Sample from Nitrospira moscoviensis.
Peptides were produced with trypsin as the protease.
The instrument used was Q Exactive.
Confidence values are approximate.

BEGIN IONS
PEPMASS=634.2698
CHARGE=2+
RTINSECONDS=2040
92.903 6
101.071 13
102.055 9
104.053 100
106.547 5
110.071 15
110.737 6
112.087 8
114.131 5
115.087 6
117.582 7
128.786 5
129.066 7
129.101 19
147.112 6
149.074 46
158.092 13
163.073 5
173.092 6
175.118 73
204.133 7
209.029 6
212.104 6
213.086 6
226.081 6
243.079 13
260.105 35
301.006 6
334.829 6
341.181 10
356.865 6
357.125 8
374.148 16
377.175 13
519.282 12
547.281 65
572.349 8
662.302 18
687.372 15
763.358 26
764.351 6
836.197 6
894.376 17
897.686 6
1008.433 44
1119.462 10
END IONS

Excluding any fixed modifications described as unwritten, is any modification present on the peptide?
Yes; deamidation on N6.

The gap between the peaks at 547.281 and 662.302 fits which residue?
The spacing of 115.021 matches asparagine (N) with deamidation, whose residue mass is 115.027.

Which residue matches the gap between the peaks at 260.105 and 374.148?
A difference of 114.043 is observed; it matches asparagine (N), residue mass 114.043.

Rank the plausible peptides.
1) MQNMTN[Deamidated]GISDR	secure

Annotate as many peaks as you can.
101.071 = Q immonium; 104.053 = M immonium; 112.087 = R-NH3 immonium; 158.092 = y1-NH3; 175.118 = y1; 243.079 = b2-NH3; 260.105 = b2; 357.125 = b3-NH3; 374.148 = b3; 377.175 = y3; 547.281 = y5; 662.302 = y6; 763.358 = y7; 1008.433 = y9; 1119.462 = y10-NH3

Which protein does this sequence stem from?
Putative transcription regulator with HTH domain (NITMOv2_4357, A0A0K2GIE3), residues 1 to 11.

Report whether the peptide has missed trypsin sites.
The peptide contains none.

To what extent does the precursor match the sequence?
A theoretical m/z of 634.2739 puts the error at -6.5 ppm.